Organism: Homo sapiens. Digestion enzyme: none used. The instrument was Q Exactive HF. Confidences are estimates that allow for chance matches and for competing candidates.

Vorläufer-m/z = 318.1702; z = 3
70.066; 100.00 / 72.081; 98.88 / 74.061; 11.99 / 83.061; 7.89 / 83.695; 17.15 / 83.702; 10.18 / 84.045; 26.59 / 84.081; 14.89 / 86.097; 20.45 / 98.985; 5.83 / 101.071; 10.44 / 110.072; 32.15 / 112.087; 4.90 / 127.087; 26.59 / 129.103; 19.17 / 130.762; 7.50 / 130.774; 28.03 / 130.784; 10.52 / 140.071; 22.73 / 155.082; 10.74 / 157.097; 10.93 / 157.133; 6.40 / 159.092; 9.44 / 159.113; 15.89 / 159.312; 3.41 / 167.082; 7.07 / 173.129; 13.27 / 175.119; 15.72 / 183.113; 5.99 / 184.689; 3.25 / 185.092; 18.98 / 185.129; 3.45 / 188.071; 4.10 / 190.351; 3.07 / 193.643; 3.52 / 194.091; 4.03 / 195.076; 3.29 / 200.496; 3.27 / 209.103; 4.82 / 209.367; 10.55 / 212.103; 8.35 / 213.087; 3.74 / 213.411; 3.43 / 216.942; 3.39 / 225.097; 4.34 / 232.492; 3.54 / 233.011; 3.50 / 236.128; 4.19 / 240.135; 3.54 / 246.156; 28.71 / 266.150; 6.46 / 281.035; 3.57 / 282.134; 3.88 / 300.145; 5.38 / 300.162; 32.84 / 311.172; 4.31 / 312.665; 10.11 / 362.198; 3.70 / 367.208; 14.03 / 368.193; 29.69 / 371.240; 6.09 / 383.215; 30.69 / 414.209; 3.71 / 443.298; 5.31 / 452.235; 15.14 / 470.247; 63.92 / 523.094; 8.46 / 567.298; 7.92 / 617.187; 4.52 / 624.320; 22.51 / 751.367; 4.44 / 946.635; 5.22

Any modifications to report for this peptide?
No, there is none to report.

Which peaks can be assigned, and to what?
  70.066 immonium P
  72.081 immonium V
  74.061 immonium T
  84.045 immonium Q-NH3
  101.071 a1
  110.072 immonium H
  112.087 immonium R-NH3
  127.087 internal GP-CO
  129.103 internal VG-CO
  155.082 internal GP
  157.097 internal VG
  167.082 internal PS-H2O
  175.119 y1
  185.092 internal PS
  209.103 internal HA
  212.103 b2-H2O
  213.087 b2-NH3
  225.097 internal SH
  246.156 y2
  311.172 b3-H2O
  312.665 y6^2
  362.198 y7^2
  368.193 b4-H2O
  383.215 y3
  452.235 y4-H2O
  470.247 y4
  567.298 y5
  624.320 y6

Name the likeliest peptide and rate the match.
QTVGPSHAR
Reliability: 0.99

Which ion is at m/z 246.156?
The peak at m/z 246.156 is assigned to y2, which represents the last 2 residues (AR), charge 1+.

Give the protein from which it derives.
Ribonuclease 3 (DROSHA, Q9NRR4), residues 1288 to 1296.